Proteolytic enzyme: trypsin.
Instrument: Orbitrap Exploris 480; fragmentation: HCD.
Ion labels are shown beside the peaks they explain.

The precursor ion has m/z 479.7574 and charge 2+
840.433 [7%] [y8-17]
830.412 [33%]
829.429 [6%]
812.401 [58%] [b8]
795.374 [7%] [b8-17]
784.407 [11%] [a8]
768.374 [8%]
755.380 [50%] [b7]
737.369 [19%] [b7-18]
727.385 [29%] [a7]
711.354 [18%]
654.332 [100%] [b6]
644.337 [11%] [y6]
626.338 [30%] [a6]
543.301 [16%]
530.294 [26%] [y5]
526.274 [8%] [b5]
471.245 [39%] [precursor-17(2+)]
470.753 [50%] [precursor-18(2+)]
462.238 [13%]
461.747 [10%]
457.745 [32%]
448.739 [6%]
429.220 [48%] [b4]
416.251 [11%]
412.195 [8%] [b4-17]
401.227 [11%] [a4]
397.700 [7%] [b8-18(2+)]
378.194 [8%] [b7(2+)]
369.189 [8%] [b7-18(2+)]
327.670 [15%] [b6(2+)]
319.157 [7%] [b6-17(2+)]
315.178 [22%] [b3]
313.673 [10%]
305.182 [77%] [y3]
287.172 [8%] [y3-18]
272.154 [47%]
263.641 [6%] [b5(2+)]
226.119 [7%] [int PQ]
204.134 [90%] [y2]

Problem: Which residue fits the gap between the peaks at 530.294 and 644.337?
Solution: The two peaks differ by 114.043; this matches asparagine (N), residue mass 114.043.

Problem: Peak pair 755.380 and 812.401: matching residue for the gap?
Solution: Difference 57.021, in line with glycine (G) (residue mass 57.021).

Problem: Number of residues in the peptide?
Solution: Residue count: 9.

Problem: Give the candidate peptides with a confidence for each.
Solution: TGRNPQTGK
Match confidence: 99%

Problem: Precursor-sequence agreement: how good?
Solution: Calculation gives m/z 479.7569, hence an error of +1.1 ppm.

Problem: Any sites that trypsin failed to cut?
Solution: Total missed: 1 (after R3).